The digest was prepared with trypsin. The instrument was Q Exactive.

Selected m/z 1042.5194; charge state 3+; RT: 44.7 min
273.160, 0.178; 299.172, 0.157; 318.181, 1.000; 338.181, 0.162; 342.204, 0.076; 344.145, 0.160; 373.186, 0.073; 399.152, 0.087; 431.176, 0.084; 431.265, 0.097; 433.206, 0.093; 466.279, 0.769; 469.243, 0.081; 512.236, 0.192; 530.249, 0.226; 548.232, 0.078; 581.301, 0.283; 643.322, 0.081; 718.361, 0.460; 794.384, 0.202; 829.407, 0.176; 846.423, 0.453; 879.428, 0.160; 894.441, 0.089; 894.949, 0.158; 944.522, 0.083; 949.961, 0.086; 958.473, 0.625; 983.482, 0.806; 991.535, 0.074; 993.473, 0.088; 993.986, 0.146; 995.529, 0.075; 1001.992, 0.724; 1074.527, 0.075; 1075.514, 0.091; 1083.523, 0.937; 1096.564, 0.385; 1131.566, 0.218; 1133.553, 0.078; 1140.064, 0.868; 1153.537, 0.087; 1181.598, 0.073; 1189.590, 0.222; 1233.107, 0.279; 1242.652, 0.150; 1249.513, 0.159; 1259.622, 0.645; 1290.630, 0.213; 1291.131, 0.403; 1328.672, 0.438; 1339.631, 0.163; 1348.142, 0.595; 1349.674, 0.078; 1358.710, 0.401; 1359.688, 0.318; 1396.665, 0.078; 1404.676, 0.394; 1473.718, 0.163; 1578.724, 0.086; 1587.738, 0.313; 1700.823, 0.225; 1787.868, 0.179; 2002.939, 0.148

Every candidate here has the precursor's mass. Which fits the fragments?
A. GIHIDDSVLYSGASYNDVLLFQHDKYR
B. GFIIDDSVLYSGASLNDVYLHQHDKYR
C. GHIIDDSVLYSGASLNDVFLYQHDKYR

B = GFIIDDSVLYSGASLNDVYLHQHDKYR.

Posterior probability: 0.99
Labelled peaks:
- 318.181: b3
- 338.181: y2
- 342.204: internal IID
- 344.145: internal IDD
- 431.176: internal IDDS
- 431.265: b4
- 466.279: y3
- 581.301: y4
- 718.361: y5
- 794.384: y12^2+
- 829.407: b8-18
- 846.423: y6
- 894.441: y14^2+
- 894.949: y14^2+ isotope
- 949.961: y16-17^2+
- 958.473: y16^2+
- 983.482: y7
- 993.473: y17-17^2+
- 1001.992: y17^2+
- 1074.527: y18-18^2+
- 1083.523: y18^2+
- 1096.564: y8
- 1131.566: b21-18^2+
- 1140.064: y19^2+
- 1189.590: y20^2+
- 1233.107: y21^2+
- 1259.622: y9
- 1290.630: y22^2+
- 1291.131: y22^2+ isotope
- 1339.631: y23-17^2+
- 1348.142: y23^2+
- 1358.710: y10
- 1404.676: y24^2+
- 1473.718: y11
- 1587.738: y12
- 1700.823: y13
- 1787.868: y14
- 2002.939: y17